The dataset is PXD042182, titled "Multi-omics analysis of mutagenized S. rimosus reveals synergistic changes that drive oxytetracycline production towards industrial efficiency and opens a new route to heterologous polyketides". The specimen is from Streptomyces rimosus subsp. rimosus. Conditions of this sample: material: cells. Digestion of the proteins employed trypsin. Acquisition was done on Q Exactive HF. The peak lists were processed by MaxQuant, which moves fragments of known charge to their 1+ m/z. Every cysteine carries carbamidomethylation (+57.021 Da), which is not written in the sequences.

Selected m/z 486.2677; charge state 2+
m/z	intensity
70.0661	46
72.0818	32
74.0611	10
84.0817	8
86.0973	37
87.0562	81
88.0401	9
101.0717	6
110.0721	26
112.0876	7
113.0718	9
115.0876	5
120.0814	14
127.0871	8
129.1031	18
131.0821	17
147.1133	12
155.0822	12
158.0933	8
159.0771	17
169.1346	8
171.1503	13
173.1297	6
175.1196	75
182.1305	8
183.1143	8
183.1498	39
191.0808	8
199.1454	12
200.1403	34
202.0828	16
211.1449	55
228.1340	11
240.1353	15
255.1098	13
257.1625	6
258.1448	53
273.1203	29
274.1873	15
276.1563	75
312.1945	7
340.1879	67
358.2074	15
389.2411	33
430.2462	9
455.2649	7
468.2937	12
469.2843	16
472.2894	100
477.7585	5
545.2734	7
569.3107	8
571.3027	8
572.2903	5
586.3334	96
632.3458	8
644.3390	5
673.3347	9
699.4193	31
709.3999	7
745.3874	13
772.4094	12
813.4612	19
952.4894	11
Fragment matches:
  70.0661 imm. P
  72.0818 imm. V
  74.0611 imm. T
  86.0973 imm. L/I
  87.0562 imm. N
  112.0876 imm. R-NH3
  131.0821 a2
  158.0933 y1-NH3
  159.0771 b2
  175.1196 y1
  202.0828 int. SN
  228.1340 y4-NH3²⁺
  255.1098 b3-H2O
  257.1625 y2-NH3
  273.1203 b3
  274.1873 y2
  358.2074 y3-NH3
  455.2649 y4-NH3
  472.2894 y4
  477.7585 parent-NH3²⁺
  569.3107 y5-NH3
  586.3334 y5
  699.4193 y6
  813.4612 y7
Putative peptide: ASNINPTVR 0.99
Elemental formula: C40H70N14O14
Mass error: +1.3 ppm
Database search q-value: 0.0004
Protein: Helix-turn-helix domain protein (SRIMR7_23130, A0ABY3Z6C7)
Protein positions: 2-10
Precursor neutral mass: 970.521 Da